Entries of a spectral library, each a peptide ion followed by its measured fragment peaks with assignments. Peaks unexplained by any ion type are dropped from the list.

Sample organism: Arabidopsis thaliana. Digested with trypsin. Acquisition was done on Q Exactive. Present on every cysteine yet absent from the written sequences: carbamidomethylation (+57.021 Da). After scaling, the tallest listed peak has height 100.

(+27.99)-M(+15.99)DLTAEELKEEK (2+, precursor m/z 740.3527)
<pre>
    129.103  37 y1-H2O
    130.087  13 y1-NH3
    147.113  21 y1
    173.093  11 int. TA
    176.038  31 b1
    201.088  15 int. AE
    215.140  10 int. LT
    258.146  17 y2-H2O
    273.056  14 b2-H2O
    276.157  18 y2
    291.066  100 b2
    340.152  10 b3-CH4SO
    376.155  27 a3
    387.189  21 y3-H2O
    404.152  23 b3
    405.203  16 y3
    441.200  18 b4-CH4SO
    487.188  24 b4-H2O
    505.200  24 b4
    533.296  23 y4
    558.223  15 b5-H2O
    646.382  20 y5
    708.352  26 precursor-CH4SO^2+
    775.425  20 y6
    904.470  33 y7
    975.505  61 y8
    1076.552  80 y9
</pre>
How sure: 90%

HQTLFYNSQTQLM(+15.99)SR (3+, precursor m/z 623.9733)
<pre>
    120.082  59 immonium F
    136.077  100 immonium Y
    175.121  30 y1
    216.099  11 int. SQ
    249.099  12 b2-NH3
    262.152  15 y2
    266.127  41 b2
    278.116  16 int. YN
    345.191  13 y3-CH4SO
    367.177  14 b3
    409.189  21 y3
    458.275  23 y4-CH4SO
    462.248  12 b4-H2O
    480.262  35 b4
    522.274  35 y4
    586.336  25 y5-CH4SO
    627.327  89 b5
    650.330  26 y5
    687.384  61 y6-CH4SO
    751.383  61 y6
    790.394  40 b6
    815.442  18 y7-CH4SO
    879.431  16 y7
    902.476  21 y8-CH4SO
    904.447  20 b7
    966.461  12 y8
</pre>
How sure: 99%